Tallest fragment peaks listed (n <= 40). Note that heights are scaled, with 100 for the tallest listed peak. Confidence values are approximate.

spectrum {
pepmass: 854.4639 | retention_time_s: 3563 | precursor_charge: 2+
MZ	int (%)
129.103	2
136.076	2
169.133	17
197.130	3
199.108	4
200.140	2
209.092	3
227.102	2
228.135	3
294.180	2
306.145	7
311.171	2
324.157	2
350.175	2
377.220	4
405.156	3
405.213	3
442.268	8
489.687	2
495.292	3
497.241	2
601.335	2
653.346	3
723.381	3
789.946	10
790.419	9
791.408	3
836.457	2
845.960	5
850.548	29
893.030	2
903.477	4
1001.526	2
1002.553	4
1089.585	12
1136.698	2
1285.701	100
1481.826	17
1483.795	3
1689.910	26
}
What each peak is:
  169.133 int PV-CO
  197.130 int PV
  199.108 a2
  209.092 b2-H2O
  227.102 b2
  294.180 int PPV
  306.145 b3-H2O
  324.157 b3
  350.175 y3
  405.213 b4-H2O
  497.241 y4
  601.335 b6-H2O
  653.346 y5
  789.946 y14 2+
  845.960 prec-NH3 2+
  903.477 y7
  1002.553 y8
  1089.585 y9
  1285.701 y11
  1481.826 y13
Putative IDs:
#1 EPPVPVSVLHRFPFS [0.99]
Calculated monoisotopic mass: 1706.9144 Da; Precursor error: -0.7 ppm; Intensity explained: 65%; Backbone bonds with an ion: 10 of 14; Species: Homo sapiens

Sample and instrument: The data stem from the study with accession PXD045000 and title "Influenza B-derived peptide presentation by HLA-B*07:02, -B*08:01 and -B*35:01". This one is from Homo sapiens. Experimental condition: strain: C1R.B*07:02; material: B-lymphoblastoid cells; genotype: transfected with HLA-B*07:02; treatment: uninfected; extract: HLA class I peptides immunopurified with W6/32 antibody; fraction: pool 3. The peptides were not produced by a protease digestion step. Data were collected on Q Exactive.